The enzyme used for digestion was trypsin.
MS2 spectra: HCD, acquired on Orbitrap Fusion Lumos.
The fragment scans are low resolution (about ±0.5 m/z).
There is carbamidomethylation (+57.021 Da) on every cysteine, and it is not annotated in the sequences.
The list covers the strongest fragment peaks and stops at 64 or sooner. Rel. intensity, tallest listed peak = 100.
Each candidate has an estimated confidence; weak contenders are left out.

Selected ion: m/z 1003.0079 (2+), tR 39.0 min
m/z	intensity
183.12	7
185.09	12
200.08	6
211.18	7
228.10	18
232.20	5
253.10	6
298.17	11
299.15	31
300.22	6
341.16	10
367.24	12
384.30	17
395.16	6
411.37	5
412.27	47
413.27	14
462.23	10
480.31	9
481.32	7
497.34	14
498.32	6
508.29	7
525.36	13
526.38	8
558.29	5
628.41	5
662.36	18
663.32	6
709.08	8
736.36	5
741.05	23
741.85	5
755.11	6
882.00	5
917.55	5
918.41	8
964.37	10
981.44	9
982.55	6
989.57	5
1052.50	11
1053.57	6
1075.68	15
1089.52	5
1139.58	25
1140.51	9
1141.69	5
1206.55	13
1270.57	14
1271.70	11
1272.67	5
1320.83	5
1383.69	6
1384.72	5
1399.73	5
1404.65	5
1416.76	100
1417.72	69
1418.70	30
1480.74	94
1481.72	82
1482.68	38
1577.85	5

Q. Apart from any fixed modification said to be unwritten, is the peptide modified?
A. Yes. To be listed: oxidation on M12.

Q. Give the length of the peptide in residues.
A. 19 residues in total.

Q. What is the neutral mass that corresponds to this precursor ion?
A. 2004.001 Da = 2 × (m/z − 1.00728).

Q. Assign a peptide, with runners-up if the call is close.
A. IALNIPIMSAGM(+15.99)DTVTEGR
ID confidence: high
Next best: nothing close

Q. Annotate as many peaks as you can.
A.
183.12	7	unknown
185.09	12	b2
200.08	6	unknown
211.18	7	unknown
228.10	18	unknown
232.20	5	y2
253.10	6	unknown
298.17	11	b3
299.15	31	unknown
300.22	6	unknown
341.16	10	unknown
367.24	12	unknown
384.30	17	a4
395.16	6	b4-NH3
411.37	5	unknown
412.27	47	b4
413.27	14	b4+i
462.23	10	y4
480.31	9	unknown
481.32	7	unknown
497.34	14	a5
498.32	6	unknown
508.29	7	b5-NH3
525.36	13	b5
526.38	8	unknown
558.29	5	unknown
628.41	5	unknown
662.36	18	y6
663.32	6	y6+i
709.08	8	unknown
736.36	5	unknown
741.05	23	y14²⁺
741.85	5	unknown
755.11	6	unknown
882.00	5	unknown
917.55	5	unknown
918.41	8	unknown
964.37	10	y9-NH3
981.44	9	y9
982.55	6	y9+i
989.57	5	unknown
1052.50	11	y10
1053.57	6	y10+i
1075.68	15	unknown
1089.52	5	unknown
1139.58	25	y11
1140.51	9	y11+i
1141.69	5	unknown
1206.55	13	unknown
1270.57	14	y12
1271.70	11	y12+i
1272.67	5	unknown
1320.83	5	unknown
1383.69	6	y13
1384.72	5	y13+i
1399.73	5	unknown
1404.65	5	unknown
1416.76	100	a14
1417.72	69	unknown
1418.70	30	unknown
1480.74	94	y14
1481.72	82	y14+i
1482.68	38	unknown
1577.85	5	unknown

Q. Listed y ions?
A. y2, y4, y6, y9, y10, y11, y12, y13 and y14.